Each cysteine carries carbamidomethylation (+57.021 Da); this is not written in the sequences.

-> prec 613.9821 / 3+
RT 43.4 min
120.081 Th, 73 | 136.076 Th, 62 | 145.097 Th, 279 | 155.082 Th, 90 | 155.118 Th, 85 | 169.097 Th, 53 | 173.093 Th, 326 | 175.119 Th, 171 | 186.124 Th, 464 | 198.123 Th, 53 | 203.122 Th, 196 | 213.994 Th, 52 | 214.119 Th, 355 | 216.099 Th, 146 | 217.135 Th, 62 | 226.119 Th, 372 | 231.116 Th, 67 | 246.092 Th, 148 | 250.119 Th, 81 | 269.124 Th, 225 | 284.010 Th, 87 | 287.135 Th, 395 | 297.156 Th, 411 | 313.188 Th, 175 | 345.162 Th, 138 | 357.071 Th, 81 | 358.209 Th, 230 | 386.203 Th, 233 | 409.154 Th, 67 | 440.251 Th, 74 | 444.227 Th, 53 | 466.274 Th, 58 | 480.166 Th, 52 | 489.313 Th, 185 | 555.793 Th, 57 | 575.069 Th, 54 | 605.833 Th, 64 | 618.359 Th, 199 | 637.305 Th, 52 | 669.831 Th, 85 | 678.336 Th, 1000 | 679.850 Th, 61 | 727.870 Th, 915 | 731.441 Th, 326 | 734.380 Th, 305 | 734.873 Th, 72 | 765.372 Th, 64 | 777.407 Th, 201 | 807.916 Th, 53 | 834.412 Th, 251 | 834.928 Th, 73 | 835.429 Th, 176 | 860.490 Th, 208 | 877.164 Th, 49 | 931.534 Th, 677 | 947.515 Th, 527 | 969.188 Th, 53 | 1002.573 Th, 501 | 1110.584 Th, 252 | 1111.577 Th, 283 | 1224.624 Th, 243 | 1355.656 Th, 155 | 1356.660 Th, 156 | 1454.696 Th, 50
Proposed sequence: ATNVVMNYSEIESKVR - 99%
Modified residues: none; Elemental formula: C78H130N22O27S; Calculated monoisotopic mass: 1838.9196 Da; Precursor mass error: +2.6 ppm; Share of listed intensity explained: 65%; Bond coverage: 12 of 15; Protein: Clathrin interactor 1 (CLINT1, Q14677); Precursor neutral mass: 1838.924 Da
Matched peaks: 136.076: Imm-Y; 145.097: a2; 155.082: b2-H2O; 173.093: b2; 175.119: y1; 186.124: int(NV-CO); 203.122: int(VM-CO); 214.119: int(NV); 216.099: int(TN); 231.116: int(VM); 246.092: int(MN); 269.124: b3-H2O; 287.135: b3; 313.188: int(NVV); 345.162: int(VMN); 358.209: a4; 386.203: b4; 409.154: int(MNY); 444.227: int(NVVM); 489.313: y4; 555.793: y9++; 618.359: y5; 669.831: y11-NH3++; 678.336: y11++; 727.870: y12++; 731.441: y6; 777.407: y13++; 860.490: y7; 947.515: y8; 1110.584: y9; 1224.624: y10; 1355.656: y11; 1356.660: y11 isotope

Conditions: Taxonomy: Homo sapiens. Proteins were proteolysed with trypsin. Spectra were acquired by HCD fragmentation.